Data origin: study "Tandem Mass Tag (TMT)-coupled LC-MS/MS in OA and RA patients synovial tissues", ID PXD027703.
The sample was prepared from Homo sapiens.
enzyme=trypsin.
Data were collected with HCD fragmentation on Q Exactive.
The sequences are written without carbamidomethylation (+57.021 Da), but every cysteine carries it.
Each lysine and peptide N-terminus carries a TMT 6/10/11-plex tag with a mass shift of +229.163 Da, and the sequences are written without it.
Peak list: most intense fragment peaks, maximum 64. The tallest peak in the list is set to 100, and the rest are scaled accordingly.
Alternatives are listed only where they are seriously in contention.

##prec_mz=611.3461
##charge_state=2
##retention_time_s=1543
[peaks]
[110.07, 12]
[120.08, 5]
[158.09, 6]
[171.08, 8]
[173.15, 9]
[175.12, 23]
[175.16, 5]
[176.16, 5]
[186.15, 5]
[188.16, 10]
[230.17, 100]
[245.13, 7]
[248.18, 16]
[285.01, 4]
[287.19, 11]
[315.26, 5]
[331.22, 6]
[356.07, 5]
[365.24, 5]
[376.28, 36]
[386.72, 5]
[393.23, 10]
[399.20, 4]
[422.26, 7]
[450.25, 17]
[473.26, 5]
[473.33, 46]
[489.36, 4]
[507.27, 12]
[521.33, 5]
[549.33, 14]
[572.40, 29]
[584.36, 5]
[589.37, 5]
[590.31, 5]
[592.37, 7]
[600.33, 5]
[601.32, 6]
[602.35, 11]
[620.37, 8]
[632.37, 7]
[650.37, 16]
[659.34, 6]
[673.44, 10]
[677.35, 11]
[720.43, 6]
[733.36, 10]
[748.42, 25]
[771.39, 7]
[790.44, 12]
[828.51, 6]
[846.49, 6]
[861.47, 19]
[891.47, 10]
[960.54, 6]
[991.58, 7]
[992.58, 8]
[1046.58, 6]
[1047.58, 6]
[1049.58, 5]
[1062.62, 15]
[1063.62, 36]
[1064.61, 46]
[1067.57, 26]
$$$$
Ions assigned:
158.09 y1-NH3
175.12 y1
230.17 cleaved tag
245.13 y2-NH3
331.22 b1
590.31 b3
632.37 y6
659.34 b4-H2O
677.35 b4
790.44 b5
861.47 b6
891.47 y8
960.54 b7
1047.58 b8
First choice: TCVSLAVSR
Confidence: near certain, 99%
Molecular formula: C48[13C]4H93N14[15N]O16S
Theoretical neutral mass: 1220.6750 Da
Error: +2.2 ppm
Intensity explained: 28%
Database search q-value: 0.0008
Source protein: AP-2 complex subunit alpha-1 (AP2A1, O95782)
Taxon: Homo sapiens
Observed mass: 1220.678 Da
Probably mixed in: GYVTPVK [z=2] - y1 376.28, b2 450.25, b3 549.33, y3 572.40, b4 650.37, y4 673.44, b6 846.49